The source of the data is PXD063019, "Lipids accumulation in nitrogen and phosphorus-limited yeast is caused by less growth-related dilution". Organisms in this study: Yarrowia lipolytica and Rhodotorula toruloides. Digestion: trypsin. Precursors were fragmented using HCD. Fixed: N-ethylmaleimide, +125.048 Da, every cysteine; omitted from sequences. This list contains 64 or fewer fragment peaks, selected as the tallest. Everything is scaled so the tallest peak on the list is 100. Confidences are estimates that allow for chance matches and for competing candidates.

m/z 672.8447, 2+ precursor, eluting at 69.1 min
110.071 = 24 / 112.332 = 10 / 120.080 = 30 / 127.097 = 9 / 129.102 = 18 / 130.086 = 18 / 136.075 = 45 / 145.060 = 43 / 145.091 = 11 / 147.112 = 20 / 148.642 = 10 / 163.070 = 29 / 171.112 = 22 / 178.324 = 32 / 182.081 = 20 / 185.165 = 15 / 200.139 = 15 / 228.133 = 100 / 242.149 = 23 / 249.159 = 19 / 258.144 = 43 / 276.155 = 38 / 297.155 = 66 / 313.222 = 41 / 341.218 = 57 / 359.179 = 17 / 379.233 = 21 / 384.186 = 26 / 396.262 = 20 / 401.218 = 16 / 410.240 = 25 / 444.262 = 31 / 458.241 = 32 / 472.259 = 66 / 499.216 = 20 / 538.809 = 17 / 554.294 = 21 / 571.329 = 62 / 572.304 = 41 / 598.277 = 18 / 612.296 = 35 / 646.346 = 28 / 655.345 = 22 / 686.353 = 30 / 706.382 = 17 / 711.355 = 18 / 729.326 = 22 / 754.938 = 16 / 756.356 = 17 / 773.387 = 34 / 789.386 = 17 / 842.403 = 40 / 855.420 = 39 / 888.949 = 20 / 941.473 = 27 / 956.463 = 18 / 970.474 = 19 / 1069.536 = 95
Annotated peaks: 163.070 (y2 +GS); 276.155 (y3 +L); 572.304 (y6 +PAQ); 228.133 (b3 +AGV); 341.218 (b4 +I); 472.259 (b5 +M); 571.329 (b6 +V); 686.353 (b7 +D); 773.387 (b8 +S); 941.473 (b10 +PA); 1069.536 (b11 +Q); 145.060 (y2-H2O); 258.144 (y3-H2O); 554.294 (y6-H2O); 756.356 (y8-H2O); 855.420 (y9-H2O); 200.139 (a3); 313.222 (a4); 444.262 (a5); 171.112 (int(LG)); 242.149 (int(QL)); 297.155 (int(PAQ)); 384.186 (int(SPAQ)); 410.240 (int(PAQL))
Suggested sequence: AGVIMVDSPAQLGS
Chance of being right: 0.99
Competing matches: -
PTMs: none
Molecular formula: C57H97N15O20S
Precursor mass error: -0.5 ppm
Bonds covered: 9 of 13
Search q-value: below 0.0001
Residues whose order the peaks leave open: A1-V3, P9-A10, G13-S14